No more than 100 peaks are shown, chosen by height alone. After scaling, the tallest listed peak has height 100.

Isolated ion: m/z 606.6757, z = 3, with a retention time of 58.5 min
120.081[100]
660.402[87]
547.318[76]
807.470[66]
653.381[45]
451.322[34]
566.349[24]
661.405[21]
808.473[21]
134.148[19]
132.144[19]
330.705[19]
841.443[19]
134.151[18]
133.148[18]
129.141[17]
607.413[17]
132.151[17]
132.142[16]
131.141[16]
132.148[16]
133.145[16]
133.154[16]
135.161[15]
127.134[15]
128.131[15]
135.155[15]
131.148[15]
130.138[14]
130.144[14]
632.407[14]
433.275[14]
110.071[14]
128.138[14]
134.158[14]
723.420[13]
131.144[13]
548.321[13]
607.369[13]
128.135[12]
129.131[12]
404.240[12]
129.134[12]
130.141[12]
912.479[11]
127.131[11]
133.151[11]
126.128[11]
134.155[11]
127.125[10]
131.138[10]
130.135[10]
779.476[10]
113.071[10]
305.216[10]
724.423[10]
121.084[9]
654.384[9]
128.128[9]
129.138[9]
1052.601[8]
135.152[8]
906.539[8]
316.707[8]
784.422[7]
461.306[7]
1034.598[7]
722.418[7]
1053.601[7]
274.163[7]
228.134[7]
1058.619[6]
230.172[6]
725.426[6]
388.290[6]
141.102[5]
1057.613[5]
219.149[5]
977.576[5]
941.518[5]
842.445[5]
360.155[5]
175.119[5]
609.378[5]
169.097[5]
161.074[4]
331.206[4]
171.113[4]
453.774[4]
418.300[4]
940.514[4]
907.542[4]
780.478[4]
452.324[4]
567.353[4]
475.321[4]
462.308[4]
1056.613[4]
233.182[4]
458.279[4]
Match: [TMTpro]-QNLFVAGMSDK[TMTpro]
ID confidence: very strong
Modified residues: a TMTpro tag on the N-terminus and a TMTpro tag on K11
Chemical formula: C68[13C]14H134N16[15N]4O23S
Theoretical neutral mass: 1817.0003 Da
Precursor mass error: +2.8 ppm
Explained intensity: 82%
Organism: Homo sapiens
Residues whose order the peaks leave open: none
Assigned peaks: y1 451.322, y2 566.349, y3 653.381, y4 784.422, y5 841.443, y6 912.479, b1 433.275, b2 547.318, b3 660.402, b4 807.470, b5 906.539, b6 977.576, b7 1034.598, a3 632.407, a4 779.476, VA internal 171.113, NL internal 228.134, Imm-F 120.081, whole tag 305.216, tag reporter 126.128, tag reporter 127.125, tag reporter 127.131, tag reporter 127.134, tag reporter 128.128, tag reporter 128.131, tag reporter 128.135, tag reporter 128.138, tag reporter 129.131, tag reporter 129.134, tag reporter 129.138, tag reporter 129.141, tag reporter 130.135, tag reporter 130.138, tag reporter 130.141, tag reporter 130.144, tag reporter 131.138, tag reporter 131.141, tag reporter 131.144, tag reporter 131.148, tag reporter 132.142, tag reporter 132.144, tag reporter 132.148, tag reporter 132.151, tag reporter 133.145, tag reporter 133.148, tag reporter 133.151, tag reporter 133.154, tag reporter 134.148, tag reporter 134.151, tag reporter 134.155, tag reporter 134.158, tag reporter 135.152, tag reporter 135.155, tag reporter 135.161, Imm-F M+1 121.084, y1 M+1 452.324, b2 M+1 548.321, y2 M+1 567.353, y3 M+1 654.384, b3 M+1 661.405, a4 M+1 780.478, b4 M+1 808.473, y5 M+1 842.445, b5 M+1 907.542

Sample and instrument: The material is from Homo sapiens. Sample details: material: cells. Peptides were produced with trypsin as the protease. Fragmentation technique: HCD.